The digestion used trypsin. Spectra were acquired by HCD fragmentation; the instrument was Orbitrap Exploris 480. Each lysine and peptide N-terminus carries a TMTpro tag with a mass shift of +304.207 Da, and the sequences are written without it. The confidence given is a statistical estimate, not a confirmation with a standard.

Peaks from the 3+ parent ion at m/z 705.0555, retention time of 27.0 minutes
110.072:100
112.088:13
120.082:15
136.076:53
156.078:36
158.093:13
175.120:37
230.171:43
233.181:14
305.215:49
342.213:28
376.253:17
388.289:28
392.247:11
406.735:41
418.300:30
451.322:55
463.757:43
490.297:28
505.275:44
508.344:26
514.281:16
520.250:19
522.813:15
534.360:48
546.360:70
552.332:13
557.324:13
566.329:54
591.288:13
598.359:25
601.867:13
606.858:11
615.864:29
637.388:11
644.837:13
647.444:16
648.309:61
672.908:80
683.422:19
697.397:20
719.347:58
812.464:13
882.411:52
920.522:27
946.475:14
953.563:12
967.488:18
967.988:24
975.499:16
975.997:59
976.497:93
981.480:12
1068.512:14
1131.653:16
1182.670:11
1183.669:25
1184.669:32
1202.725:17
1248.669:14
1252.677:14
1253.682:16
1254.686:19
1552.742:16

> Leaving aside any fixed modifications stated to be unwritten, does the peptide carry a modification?
Yes, as follows: oxidation on M11.

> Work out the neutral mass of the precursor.
2112.145 Da. Working: subtract the proton mass 1.00728 from the m/z, then multiply by 3.

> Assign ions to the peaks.
451.322: y1, 598.359: y2, 418.300: b1, 546.360: b2, 683.422: b3, 342.213: b3^2, 812.464: b4, 406.735: b4^2, 463.757: b5^2, 514.281: b6^2, 644.837: b8^2, 534.360: y2-CH4SO, 647.444: y3-CH4SO, 505.275: b6-H2O^2, 110.072: imm H, 120.082: imm F, 305.215: cleaved tag

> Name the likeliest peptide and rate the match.
* LQHENTFNNIM[Oxidation]K (very high, 99%)
Probable co-eluting peptide: VRPASSAASVYAGAGGSGSR (3+), giving 175.120: y1, 520.250: y6, 591.288: y7, 648.309: y8, 719.347: y9, 882.411: y10, 981.480: y11, 1068.512: y12, 1131.653: b9, 1552.742: y18